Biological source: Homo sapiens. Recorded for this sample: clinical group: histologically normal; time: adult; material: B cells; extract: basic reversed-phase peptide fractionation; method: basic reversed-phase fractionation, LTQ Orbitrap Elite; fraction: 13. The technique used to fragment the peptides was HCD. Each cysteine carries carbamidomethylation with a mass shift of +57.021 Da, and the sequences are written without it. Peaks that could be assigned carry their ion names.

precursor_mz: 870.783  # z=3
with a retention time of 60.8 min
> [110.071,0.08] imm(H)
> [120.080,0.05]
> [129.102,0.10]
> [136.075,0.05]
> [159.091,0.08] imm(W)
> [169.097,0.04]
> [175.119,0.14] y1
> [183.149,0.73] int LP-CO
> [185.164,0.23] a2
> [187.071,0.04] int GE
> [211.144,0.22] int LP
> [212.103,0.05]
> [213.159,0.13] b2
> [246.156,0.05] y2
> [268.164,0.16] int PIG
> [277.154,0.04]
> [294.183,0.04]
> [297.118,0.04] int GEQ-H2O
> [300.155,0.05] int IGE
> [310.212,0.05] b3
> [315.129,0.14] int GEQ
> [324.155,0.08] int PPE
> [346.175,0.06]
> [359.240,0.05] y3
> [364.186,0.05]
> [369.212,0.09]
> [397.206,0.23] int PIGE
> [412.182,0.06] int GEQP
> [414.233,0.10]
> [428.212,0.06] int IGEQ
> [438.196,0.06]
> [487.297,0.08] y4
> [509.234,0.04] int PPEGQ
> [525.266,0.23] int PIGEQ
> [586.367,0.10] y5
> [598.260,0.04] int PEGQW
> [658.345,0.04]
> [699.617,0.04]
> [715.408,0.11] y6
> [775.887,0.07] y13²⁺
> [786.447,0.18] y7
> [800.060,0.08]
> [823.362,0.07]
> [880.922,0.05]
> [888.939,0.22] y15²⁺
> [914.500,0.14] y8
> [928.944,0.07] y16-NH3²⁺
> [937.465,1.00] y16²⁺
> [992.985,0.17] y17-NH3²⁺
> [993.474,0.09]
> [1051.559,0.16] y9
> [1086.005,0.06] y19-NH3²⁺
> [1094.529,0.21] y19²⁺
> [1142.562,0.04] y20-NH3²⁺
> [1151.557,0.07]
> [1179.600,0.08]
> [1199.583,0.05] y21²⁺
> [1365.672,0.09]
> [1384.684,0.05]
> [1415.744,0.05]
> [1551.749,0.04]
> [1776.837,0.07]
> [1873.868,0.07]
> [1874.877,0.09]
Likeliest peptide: VLPIGEQPPEGQWQHQAEVQIAR
Est. probability: 99%
Mods: none | Monoisotopic mass: 2609.3350 Da | Bonds covered: 15 of 22 | Protein match: Bcl-2-modifying factor (BMF, Q96LC9) | Order taken from the database: V1-L2, G5-Q7, P9-E10, G11-Q14